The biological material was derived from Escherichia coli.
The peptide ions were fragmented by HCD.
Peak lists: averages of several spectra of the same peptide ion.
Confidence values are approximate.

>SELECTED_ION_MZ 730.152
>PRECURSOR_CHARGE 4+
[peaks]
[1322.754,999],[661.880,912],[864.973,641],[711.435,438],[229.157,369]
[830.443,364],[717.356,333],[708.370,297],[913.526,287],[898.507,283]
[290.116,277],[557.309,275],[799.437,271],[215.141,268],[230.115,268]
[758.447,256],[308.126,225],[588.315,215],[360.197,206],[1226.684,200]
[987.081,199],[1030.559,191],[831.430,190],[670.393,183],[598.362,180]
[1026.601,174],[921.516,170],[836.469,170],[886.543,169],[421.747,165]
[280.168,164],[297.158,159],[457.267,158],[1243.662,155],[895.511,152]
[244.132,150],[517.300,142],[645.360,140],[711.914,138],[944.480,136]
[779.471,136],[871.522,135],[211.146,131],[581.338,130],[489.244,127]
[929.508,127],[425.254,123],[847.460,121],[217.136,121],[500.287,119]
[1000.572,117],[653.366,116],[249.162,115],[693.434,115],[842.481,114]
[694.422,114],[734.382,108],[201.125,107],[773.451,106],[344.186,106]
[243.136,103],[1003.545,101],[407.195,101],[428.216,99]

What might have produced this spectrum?
#1 QTALIALMAYIGSYVPAQKVEIGPIDR | 0.99

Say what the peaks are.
{"211.15": "PI internal", "215.14": "EI-CO internal", "230.12": "b2", "243.14": "EI internal", "290.12": "GSY-H2O internal", "297.16": "PAQ internal", "308.13": "GSY internal", "360.20": "YVP internal", "407.20": "GSYV internal", "425.25": "PAQK internal", "500.29": "y4", "557.31": "y5", "581.34": "b6-NH3", "598.36": "b6", "653.37": "y6-NH3", "661.88": "y12^2", "670.39": "y6", "693.43": "b7-H2O", "694.42": "b7-NH3", "799.44": "y7", "836.47": "y15^2", "842.48": "b8", "864.97": "y16^2", "895.51": "b9-H2O", "898.51": "y8", "913.53": "b9", "921.52": "y17^2", "1026.60": "y9", "1322.75": "y12"}

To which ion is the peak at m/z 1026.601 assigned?
Ion: y9. m/z: 1026.601. Corresponds to the last 9 residues (KVEIGPIDR), charge 1+.

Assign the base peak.
You are looking at y12 at m/z 1322.754, which corresponds to the last 12 residues (PAQKVEIGPIDR), charge 1+.

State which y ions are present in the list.
y4, y5, y6, y7, y8, y9, y12, y15, y16 and y17.